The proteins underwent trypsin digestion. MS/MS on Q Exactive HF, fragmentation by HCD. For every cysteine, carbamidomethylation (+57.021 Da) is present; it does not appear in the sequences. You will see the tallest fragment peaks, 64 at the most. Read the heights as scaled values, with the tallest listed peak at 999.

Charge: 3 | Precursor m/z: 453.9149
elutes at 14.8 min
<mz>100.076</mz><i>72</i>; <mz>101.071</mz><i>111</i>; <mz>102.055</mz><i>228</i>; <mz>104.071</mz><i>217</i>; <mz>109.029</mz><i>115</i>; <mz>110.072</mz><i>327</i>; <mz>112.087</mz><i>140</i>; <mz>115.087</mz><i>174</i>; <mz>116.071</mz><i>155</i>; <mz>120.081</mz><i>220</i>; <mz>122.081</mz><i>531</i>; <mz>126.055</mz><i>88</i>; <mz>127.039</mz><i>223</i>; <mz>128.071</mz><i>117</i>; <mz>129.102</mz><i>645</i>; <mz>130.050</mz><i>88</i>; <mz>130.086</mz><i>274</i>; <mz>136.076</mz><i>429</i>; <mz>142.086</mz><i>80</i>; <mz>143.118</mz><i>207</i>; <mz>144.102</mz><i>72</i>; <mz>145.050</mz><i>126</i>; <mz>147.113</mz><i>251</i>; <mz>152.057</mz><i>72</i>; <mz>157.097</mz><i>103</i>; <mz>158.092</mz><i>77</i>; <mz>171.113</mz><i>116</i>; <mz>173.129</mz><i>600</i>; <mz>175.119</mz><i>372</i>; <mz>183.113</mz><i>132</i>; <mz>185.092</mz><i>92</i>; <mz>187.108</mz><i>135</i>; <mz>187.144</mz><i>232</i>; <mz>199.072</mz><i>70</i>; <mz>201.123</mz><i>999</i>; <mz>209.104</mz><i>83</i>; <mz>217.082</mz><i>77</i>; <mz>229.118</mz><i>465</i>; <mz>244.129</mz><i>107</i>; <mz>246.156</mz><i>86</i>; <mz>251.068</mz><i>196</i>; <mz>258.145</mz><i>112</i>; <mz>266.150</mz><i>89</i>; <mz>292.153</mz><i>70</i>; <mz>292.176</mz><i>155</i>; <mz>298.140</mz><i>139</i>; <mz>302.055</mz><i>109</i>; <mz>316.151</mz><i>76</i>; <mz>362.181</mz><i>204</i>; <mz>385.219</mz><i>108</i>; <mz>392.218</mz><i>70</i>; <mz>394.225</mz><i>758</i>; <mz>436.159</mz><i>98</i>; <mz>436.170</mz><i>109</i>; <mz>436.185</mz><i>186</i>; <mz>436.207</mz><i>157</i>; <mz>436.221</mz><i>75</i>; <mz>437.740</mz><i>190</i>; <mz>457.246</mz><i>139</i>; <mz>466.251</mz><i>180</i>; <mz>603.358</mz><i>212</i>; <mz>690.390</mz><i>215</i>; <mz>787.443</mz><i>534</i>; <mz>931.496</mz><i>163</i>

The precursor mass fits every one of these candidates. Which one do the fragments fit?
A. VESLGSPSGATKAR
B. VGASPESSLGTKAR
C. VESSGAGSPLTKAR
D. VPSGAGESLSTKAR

A
The b and y ion matches total 11 for A, 3 for B, 4 for C and 2 for D.

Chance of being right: 0.99
Peaks accounted for: imm(E) at 102.055, imm(R-NH3) at 112.087, y1-NH3 at 158.092, y1 at 175.119, a2 at 201.123, b2 at 229.118, y2 at 246.156, int(SLG) at 258.145, b3-H2O at 298.140, b3 at 316.151, y8-H2O²⁺ at 385.219, y8²⁺ at 394.225, y9²⁺ at 437.740, y10-H2O²⁺ at 457.246, y10²⁺ at 466.251, y6 at 603.358, y7 at 690.390, y8 at 787.443, y10 at 931.496